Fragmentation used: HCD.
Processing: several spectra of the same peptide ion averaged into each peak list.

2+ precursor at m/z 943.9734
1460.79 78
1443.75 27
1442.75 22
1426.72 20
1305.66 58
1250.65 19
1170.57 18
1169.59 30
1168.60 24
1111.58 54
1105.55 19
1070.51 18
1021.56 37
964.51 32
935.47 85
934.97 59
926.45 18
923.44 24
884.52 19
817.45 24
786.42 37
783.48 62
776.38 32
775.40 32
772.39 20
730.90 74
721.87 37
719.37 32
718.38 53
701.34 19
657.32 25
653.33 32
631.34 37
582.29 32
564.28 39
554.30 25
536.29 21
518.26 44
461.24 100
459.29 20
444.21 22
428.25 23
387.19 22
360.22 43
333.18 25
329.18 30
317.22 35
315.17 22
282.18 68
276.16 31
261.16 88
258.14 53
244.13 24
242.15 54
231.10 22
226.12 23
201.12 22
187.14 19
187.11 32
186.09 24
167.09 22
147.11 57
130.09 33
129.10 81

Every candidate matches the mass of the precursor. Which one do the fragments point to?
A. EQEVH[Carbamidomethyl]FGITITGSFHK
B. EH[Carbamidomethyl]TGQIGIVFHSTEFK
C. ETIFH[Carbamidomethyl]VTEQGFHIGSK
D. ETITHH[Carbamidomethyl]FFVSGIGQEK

Candidate D, ETITHH[Carbamidomethyl]FFVSGIGQEK.

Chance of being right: 99%
Labelled peaks:
- 461.24: y4
- 935.47: precursor-17^2+
- 129.10: y1-18
- 934.97: precursor-18^2+
- 1305.66: y11
- 147.11: y1
- 1111.58: y10
- 258.14: y2-18
- 718.38: y7
- 564.28: b5-18
- 631.34: y6
- 721.87: y12^2+
- 130.09: y1-17
- 776.38: b6
- 582.29: b5
- 653.33: y11^2+
- 964.51: y9
- 187.11: int(VS)
- 719.37: y7 isotope
- 276.16: y2
- 1169.59: b9
- 657.32: b11^2+
- 554.30: a5
- 244.13: int(VSG)
- 923.44: b7
- 186.09: int(GQ)
- 817.45: y8
- 226.12: int(VSG-18)
- 444.21: y4-17
- 315.17: int(SGIG)
- 231.10: b2
- 387.19: y3-17
- 1426.72: b12
- 772.39: y13^2+
- 701.34: y7-17
- 1070.51: b8